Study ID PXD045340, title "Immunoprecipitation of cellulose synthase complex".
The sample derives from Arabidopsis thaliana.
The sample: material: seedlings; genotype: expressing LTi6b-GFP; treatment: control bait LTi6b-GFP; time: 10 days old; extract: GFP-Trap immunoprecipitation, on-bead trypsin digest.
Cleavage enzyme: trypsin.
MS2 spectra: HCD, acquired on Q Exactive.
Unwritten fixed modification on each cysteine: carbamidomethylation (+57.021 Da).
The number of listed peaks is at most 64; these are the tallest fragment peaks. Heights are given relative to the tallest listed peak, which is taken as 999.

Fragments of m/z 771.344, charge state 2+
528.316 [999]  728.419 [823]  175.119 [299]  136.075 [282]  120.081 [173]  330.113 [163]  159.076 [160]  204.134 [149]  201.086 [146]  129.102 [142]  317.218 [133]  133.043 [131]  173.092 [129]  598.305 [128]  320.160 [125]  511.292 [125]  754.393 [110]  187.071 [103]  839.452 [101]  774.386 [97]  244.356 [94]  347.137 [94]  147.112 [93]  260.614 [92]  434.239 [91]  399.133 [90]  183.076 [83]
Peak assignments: 147.112 [y1], 204.134 [y2], 317.218 [y3], 528.316 [y5], 774.386 [y7], 201.086 [b2], 129.102 [y1-H2O], 511.292 [y5-NH3], 183.076 [b2-H2O], 330.113 [b3-H2O], 173.092 [a2], 120.081 [immonium F], 133.043 [immonium C(cam)]
What it could be:
* EAM(+15.99)CFLMDPNLGK - very strong
Modified residues: oxidation on M3 | Chemical formula: C65H104N16O21S3 | Bonds covered: 6 of 12 | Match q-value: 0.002 | Precursor neutral mass: 1540.673 Da | Order taken from the database: E1-A2, M3-L6, M7-D8, P9-N10